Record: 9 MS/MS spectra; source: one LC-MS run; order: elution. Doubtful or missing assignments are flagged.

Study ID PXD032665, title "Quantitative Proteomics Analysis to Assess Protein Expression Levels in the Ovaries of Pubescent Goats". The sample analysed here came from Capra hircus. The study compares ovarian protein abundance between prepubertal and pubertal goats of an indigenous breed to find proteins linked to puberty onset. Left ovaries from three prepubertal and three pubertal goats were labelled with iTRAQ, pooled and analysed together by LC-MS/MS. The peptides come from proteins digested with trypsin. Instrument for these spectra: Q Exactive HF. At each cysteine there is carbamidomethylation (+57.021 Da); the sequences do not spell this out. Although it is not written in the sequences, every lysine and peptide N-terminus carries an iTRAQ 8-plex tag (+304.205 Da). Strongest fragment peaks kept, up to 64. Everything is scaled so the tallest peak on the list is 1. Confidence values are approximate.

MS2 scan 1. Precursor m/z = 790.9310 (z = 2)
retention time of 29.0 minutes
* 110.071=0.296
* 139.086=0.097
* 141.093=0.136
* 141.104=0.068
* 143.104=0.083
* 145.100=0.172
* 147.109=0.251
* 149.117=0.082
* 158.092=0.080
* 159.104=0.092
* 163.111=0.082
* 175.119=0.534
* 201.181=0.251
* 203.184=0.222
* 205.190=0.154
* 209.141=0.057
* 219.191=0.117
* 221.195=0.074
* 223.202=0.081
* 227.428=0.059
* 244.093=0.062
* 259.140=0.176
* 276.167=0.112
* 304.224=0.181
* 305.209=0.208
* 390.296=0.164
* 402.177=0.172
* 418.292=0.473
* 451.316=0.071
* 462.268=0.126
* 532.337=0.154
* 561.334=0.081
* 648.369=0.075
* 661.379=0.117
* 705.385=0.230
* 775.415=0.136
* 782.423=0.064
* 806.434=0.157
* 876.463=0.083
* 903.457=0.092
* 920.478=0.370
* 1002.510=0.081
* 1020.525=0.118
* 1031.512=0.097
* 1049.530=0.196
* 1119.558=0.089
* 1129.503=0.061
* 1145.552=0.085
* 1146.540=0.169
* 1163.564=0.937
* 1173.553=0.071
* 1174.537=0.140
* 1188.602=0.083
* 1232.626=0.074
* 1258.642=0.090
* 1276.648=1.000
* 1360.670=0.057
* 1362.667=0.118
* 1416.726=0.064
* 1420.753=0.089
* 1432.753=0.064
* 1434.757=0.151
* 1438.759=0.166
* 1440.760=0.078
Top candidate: INENTGSVSVTR [firm, 99%]
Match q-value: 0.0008
Residues the ladder does not order: S9-V10
Ions assigned: y1-NH3 (158.092); y1 (175.119); int NE (244.093); y2-NH3 (259.140); y2 (276.167); tag ion (305.209); a1 (390.296); b1 (418.292); y4 (462.268); b2 (532.337); y5 (561.334); y6 (648.369); b3 (661.379); y7 (705.385); b4 (775.415); precursor-NH3++ (782.423); y8 (806.434); b5 (876.463); y9-NH3 (903.457); y9 (920.478); b7-H2O (1002.510); b7 (1020.525); y10-H2O (1031.512); y10 (1049.530); y11-H2O (1145.552); y11-NH3 (1146.540); y11 (1163.564); b9-H2O (1188.602)

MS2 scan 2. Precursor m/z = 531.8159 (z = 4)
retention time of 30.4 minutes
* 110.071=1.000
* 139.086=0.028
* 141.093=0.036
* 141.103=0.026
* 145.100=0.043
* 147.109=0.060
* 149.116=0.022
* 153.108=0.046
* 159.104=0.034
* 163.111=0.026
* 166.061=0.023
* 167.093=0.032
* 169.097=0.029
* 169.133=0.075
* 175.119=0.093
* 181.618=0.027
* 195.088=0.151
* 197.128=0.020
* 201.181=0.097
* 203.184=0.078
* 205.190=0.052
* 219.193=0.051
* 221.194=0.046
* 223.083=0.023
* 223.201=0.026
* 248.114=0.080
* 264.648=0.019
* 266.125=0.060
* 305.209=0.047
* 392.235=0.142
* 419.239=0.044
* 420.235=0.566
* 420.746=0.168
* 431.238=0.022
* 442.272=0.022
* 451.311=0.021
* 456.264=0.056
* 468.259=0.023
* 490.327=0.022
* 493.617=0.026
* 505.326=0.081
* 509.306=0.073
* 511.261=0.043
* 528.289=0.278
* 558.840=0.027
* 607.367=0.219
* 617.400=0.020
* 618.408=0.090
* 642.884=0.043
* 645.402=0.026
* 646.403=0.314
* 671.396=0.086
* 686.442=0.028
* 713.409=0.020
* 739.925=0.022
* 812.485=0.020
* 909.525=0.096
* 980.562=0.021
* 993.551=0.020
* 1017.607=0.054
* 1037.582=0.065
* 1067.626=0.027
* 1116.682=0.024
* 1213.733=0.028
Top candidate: DLIHGAPVGKPAANR [firm, 99%]
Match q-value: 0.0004
Residues the ladder does not order: G9-K10, A12-N14
Ions assigned: Imm-H (110.071); int AP-CO (141.103); int HG-CO (167.093); int AP (169.097); int PV-CO (169.133); y1 (175.119); int HG (195.088); int PV (197.128); y5++ (264.648); int HGA (266.125); tag ion (305.209); b4++ (392.235); b1 (420.235); b5++ (420.746); y4 (431.238); b6++ (456.264); int GK (490.327); y12+++ (493.617); a2 (505.326); y7++ (509.306); y5-NH3 (511.261); y5 (528.289); y8++ (558.840); y9++ (607.367); a3 (618.408); y10++ (642.884); b3 (646.403); y11++ (671.396); y12++ (739.925); y7 (1017.607); y8 (1116.682); y9 (1213.733)

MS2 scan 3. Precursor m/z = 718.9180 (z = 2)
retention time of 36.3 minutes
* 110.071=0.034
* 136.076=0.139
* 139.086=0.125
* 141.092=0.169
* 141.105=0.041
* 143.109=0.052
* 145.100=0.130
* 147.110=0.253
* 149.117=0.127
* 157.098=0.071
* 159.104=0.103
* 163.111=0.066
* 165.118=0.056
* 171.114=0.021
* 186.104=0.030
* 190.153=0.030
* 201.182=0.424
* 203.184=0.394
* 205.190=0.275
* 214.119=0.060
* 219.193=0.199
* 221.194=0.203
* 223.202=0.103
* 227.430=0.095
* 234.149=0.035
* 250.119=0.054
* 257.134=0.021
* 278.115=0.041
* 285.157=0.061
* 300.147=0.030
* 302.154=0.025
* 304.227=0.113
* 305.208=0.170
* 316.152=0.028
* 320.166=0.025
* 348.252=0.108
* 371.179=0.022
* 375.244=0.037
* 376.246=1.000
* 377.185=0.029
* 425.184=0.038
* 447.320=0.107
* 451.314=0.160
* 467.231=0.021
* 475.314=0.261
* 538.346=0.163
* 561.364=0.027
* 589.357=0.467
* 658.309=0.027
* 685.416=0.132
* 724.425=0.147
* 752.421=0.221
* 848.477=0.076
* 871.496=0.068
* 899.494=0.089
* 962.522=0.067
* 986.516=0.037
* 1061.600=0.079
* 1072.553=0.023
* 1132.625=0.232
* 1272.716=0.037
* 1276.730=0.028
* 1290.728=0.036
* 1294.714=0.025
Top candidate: AVNYFSK [firm, 99%]
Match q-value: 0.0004
Residues the ladder does not order: none
Ions assigned: Imm-Y (136.076); int VN (214.119); tag ion (305.208); a1 (348.252); b1 (376.246); a2 (447.320); y1 (451.314); b2 (475.314); y2 (538.346); a3 (561.364); b3 (589.357); y3 (685.416); a4 (724.425); b4 (752.421); y4 (848.477); a5 (871.496); b5 (899.494); y5 (962.522); b6 (986.516); y6 (1061.600)

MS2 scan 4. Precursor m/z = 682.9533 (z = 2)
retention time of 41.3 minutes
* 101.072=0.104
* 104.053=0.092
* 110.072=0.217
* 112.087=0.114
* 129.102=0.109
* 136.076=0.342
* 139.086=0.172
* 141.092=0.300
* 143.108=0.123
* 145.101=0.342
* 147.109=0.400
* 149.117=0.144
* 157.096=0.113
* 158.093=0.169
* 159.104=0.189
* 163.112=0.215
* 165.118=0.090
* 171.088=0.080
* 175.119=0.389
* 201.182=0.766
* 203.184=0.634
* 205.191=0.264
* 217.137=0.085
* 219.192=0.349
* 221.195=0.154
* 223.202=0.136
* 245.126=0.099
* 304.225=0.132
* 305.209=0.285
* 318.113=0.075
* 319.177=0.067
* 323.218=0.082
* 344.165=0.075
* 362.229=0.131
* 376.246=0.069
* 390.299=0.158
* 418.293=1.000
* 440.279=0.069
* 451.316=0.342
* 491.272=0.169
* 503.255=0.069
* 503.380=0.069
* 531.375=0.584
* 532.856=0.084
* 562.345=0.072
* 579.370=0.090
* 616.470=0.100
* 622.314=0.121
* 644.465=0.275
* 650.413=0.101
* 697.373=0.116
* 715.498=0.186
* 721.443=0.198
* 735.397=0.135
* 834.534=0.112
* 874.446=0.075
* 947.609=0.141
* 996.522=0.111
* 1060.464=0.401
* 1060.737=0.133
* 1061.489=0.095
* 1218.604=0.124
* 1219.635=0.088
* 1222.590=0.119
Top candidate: LLIAAQK [fair, 65%]; alternatively ILIAAQK [speculative, 35%]
Ions assigned (first sequence): Imm-Q (101.072); tag ion (305.209); a1 (390.299); b1 (418.293); y1 (451.316); a2 (503.380); b2 (531.375); y2-NH3 (562.345); y2 (579.370); a3 (616.470); b3 (644.465); y3 (650.413); b4 (715.498); y4 (721.443); y5 (834.534); y6 (947.609)

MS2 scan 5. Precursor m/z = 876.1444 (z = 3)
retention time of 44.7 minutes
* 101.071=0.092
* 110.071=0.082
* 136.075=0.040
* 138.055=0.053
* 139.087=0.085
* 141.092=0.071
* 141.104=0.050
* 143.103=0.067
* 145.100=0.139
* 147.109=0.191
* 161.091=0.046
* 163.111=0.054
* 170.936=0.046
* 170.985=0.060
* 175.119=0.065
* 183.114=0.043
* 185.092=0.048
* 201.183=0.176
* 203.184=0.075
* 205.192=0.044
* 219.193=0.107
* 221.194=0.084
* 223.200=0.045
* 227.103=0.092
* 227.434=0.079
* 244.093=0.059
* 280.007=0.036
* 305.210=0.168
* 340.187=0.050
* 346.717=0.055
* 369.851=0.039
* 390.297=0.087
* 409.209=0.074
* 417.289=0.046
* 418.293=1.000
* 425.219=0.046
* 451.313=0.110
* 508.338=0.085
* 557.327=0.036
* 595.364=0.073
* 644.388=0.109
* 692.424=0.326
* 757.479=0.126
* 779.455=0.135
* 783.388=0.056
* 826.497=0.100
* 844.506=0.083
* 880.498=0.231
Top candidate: IPEISIQDM(+15.99)TAQVTSPSGK [firm, 99%]
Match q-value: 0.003
Organism: Capra hircus
Residues the ladder does not order: P2-E3, I6-V13
Ions assigned: Imm-Q (101.071); int SP (185.092); int PE (227.103); int QD (244.093); tag ion (305.210); int PEI (340.187); y4++ (346.717); a1 (390.297); b1 (418.293); y1 (451.313); y2 (508.338); y3 (595.364); b3 (644.388); y4 (692.424); b4 (757.479); y5 (779.455); b5-H2O (826.497); b5 (844.506); y6 (880.498)

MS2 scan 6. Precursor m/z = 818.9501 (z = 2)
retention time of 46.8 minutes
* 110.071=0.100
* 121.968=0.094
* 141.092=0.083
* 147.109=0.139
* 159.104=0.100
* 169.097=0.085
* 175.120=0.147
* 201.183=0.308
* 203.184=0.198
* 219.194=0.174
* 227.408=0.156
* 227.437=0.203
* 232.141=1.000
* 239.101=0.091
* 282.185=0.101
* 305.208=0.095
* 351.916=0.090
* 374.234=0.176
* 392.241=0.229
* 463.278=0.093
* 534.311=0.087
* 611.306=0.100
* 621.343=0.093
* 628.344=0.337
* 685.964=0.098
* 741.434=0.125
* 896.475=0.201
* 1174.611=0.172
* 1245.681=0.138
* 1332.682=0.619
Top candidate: SAASFQLPALDGR [firm, 99%]
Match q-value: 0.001
Residues the ladder does not order: F5-Q6, P8-D11
Ions assigned: int PA (169.097); y1 (175.120); y2 (232.141); b1 (392.241); b2 (463.278); b3 (534.311); y6-NH3 (611.306); b4 (621.343); y6 (628.344); y7 (741.434); b6 (896.475); y11 (1174.611); y12 (1245.681)

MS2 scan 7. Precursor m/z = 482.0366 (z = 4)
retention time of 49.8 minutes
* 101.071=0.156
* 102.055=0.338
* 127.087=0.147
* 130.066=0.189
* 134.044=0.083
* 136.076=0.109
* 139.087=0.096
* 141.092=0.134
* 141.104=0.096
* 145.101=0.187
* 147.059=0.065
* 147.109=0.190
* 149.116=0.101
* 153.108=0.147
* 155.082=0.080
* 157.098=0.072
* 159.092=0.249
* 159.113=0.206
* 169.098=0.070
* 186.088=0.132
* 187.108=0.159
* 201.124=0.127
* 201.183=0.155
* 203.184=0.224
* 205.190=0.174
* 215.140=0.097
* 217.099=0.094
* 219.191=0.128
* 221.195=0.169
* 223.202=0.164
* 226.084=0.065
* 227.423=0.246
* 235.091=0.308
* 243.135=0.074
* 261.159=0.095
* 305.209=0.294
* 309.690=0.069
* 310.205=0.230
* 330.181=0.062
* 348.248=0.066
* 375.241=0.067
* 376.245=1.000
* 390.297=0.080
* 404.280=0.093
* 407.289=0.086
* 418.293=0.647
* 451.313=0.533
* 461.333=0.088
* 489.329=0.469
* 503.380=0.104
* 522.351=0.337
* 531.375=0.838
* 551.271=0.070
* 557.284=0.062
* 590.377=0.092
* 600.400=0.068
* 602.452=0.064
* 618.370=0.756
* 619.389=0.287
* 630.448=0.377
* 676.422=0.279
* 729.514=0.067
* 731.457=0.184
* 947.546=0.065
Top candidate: AIELFSVGQGPAK [firm, 99%]
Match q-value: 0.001
Residues the ladder does not order: F5-Q9
Ions assigned: Imm-Q (101.071); Imm-E (102.055); tag ion (305.209); y3++ (310.205); a1 (348.248); b1 (376.245); y1 (451.313); a2 (461.333); b2 (489.329); y2 (522.351); a3 (590.377); b3 (618.370); y4 (676.422); b4 (731.457); b6-H2O (947.546)

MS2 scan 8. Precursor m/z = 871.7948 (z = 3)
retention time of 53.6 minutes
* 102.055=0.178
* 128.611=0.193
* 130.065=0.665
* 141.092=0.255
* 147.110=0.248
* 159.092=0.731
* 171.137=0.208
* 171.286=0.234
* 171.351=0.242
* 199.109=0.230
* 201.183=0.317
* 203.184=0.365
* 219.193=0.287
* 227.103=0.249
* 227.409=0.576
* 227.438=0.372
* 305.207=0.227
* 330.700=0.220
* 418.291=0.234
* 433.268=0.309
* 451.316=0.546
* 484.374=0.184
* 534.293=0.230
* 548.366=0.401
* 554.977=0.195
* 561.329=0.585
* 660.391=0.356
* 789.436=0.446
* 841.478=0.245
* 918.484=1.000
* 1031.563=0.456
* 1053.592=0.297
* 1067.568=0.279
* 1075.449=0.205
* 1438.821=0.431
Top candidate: GAQVEEIWSLEPENFEK [firm, 99%]
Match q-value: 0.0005
Residues the ladder does not order: G1-A2, W8-E11, P12-E13, N14-E16
Ions assigned: Imm-E (102.055); Imm-W (159.092); int EP (227.103); b2 (433.268); y1 (451.316); y6++ (534.293); b3 (561.329); b4 (660.391); b5 (789.436); y4 (841.478); b6 (918.484); b7 (1031.563); y6 (1067.568)

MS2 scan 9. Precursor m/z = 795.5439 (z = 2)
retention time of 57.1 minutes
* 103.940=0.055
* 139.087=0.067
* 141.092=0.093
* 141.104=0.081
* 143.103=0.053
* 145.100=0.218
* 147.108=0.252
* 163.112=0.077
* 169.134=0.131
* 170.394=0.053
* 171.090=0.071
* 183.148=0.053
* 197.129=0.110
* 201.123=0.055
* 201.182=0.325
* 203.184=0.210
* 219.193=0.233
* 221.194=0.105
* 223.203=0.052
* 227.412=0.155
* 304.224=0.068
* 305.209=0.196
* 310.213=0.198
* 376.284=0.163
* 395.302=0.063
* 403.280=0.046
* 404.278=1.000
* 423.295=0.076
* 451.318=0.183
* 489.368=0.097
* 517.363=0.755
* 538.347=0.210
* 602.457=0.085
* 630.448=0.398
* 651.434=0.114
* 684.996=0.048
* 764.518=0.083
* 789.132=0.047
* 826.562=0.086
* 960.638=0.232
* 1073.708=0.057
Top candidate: VLLPVLLSK [firm, 99%]
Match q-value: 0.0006
Organism: Capra hircus
Residues the ladder does not order: P4-V5
Ions assigned: int PV-CO (169.134); int PV (197.129); int LS (201.123); tag ion (305.209); int LPV (310.213); a1 (376.284); b1 (404.278); y5-H2O++ (423.295); y1 (451.318); a2 (489.368); b2 (517.363); y2 (538.347); a3 (602.457); b3 (630.448); y3 (651.434); y4 (764.518); b5 (826.562); y6 (960.638); y7 (1073.708)